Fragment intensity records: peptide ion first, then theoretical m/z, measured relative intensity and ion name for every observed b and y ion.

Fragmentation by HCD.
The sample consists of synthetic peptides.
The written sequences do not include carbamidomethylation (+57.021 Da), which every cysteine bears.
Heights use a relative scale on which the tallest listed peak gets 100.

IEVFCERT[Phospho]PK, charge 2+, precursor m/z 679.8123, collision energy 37
1) 147.11;14 "y1+"
2) 243.13;100 "b2+"
3) 244.17;33 "y2+"
4) 342.20;13 "b3+"
5) 509.21;6 "y7++"
6) 558.75;7 "y8++"
7) 581.28;3 "y4+"
8) 870.35;6 "y6+"

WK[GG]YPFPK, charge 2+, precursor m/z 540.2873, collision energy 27
1) 147.11;9 "y1+"
2) 244.17;73 "y2+"
3) 391.23;7 "y3+"
4) 429.22;20 "b2+"
5) 447.25;3 "y6++"
6) 488.29;29 "y4+"
7) 592.29;16 "b3+"
8) 651.35;100 "y5+"
9) 689.34;3 "b4+"
10) 836.41;28 "b5+"
11) 893.49;24 "y6+"
12) 933.46;2 "b6+"

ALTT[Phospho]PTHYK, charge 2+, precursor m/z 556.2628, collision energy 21
1) 147.11;9 "y1+"
2) 185.13;37 "b2+"
3) 286.18;13 "b3+"
4) 310.18;14 "y2+"
5) 447.24;7 "y3+"
6) 464.20;100 "y7++"
7) 467.19;12 "b4+"
8) 520.74;25 "y8++"
9) 645.34;59 "y5+"
10) 665.29;5 "b6+"
11) 802.35;11 "b7+"
12) 826.35;23 "y6+"
13) 927.40;87 "y7+"
14) 965.41;12 "b8+"

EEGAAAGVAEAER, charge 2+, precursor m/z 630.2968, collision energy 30
1) 259.09;13 "b2+"
2) 316.11;12 "b3+"
3) 375.20;6 "y3+"
4) 387.15;9 "b4+"
5) 437.22;3 "y9++"
6) 458.19;5 "b5+"
7) 501.25;1 "y11++"
8) 575.28;25 "y5+"
9) 685.32;1 "b8+"
10) 731.37;2 "y7+"
11) 802.41;100 "y8+"
12) 873.44;64 "y9+"
13) 944.48;9 "y10+"
14) 1001.50;35 "y11+"

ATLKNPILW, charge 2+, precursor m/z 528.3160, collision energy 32
1) 173.09;6 "b2+"
2) 205.10;100 "y1+"
3) 286.18;2 "b3+"
4) 313.19;2 "b6++"
5) 318.18;58 "y2+"
6) 414.27;10 "b4+"
7) 528.31;68 "b5+"
8) 625.37;16 "b6+"
9) 738.45;40 "b7+"
10) 770.46;5 "y6+"
11) 851.53;22 "b8+"
12) 883.54;4 "y7+"

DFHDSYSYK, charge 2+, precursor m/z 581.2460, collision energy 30
1) 147.11;22 "y1+"
2) 263.10;2 "b2+"
3) 310.18;12 "y2+"
4) 397.21;7 "y3+"
5) 400.16;17 "b3+"
6) 450.20;100 "y7++"
7) 515.19;10 "b4+"
8) 523.73;23 "y8++"
9) 560.27;4 "y4+"
10) 602.22;6 "b5+"
11) 647.30;13 "y5+"
12) 762.33;42 "y6+"
13) 765.28;5 "b6+"
14) 852.32;10 "b7+"
15) 899.39;22 "y7+"
16) 1015.38;2 "b8+"

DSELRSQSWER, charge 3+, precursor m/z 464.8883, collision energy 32
1) 175.12;17 "y1+"
2) 203.07;11 "b2+"
3) 304.16;9 "y2+"
4) 332.11;1 "b3+"
5) 474.74;19 "y7++"
6) 490.24;12 "y3+"
7) 531.28;100 "y8++"
8) 577.27;21 "y4+"
9) 595.80;93 "y9++"
10) 601.29;2 "b5+"
11) 639.32;21 "y10++"
12) 705.33;3 "y5+"
13) 792.36;10 "y6+"

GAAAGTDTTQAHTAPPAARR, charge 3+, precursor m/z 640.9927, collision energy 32
1) 129.07;12 "b2+"
2) 175.12;4 "y1+"
3) 200.10;32 "b3+"
4) 271.14;6 "b4+"
5) 328.16;2 "b5+"
6) 334.20;4 "y6++"
7) 420.25;2 "y8++"
8) 488.78;2 "y9++"
9) 524.29;4 "y10++"
10) 588.32;4 "y11++"
11) 638.85;8 "y12++"
12) 667.40;3 "y6+"
13) 689.37;25 "y13++"
14) 746.88;25 "y14++"
15) 797.41;21 "y15++"
16) 825.92;100 "y16++"
17) 861.44;40 "y17++"
18) 896.96;15 "y18++"